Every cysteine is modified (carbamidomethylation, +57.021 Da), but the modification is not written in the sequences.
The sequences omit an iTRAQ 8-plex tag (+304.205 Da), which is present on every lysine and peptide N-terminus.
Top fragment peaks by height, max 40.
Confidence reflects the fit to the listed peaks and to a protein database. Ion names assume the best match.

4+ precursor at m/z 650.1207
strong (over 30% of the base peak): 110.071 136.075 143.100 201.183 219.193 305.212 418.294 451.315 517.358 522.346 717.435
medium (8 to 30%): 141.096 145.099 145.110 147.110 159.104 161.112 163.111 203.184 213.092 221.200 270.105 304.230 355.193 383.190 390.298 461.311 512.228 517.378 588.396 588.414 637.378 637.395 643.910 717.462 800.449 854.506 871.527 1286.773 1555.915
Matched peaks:
y1 +K: 451.315
y2 +A: 522.346
y3 +D: 637.378
y4 +Y: 800.449
b1 +I: 418.294
b2 +V: 517.358
b3 +A: 588.396
b4 +E: 717.435
b5 +H: 854.506
b6 +K: 1286.773
b6^2+: 643.910
b9 +PDG: 1555.915
a1: 390.298
int. PDG: 270.105
int. PDGL: 383.190
H immonium: 110.071
Y immonium: 136.075
whole tag: 305.212
Candidate: IVAEHKPDGLEYDAK (0.99)
Modified residues: only the fixed ones
Molecular formula: C96[13C]21H189N28[15N]3O34
Calculated monoisotopic mass: 2596.4629 Da
Mass error: -3.5 ppm
Matched intensity: 56%
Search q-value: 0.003
Neutral mass: 2596.454 Da

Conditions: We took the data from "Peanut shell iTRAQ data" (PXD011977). The sample was obtained from Arachis hypogaea. Experimental condition: run type: fraction series; material: shell; extract: high-pH reversed-phase peptide fraction; itraq channels: mixed treatment conditions. Peptides were produced with trypsin as the protease. Measured on TripleTOF 5600.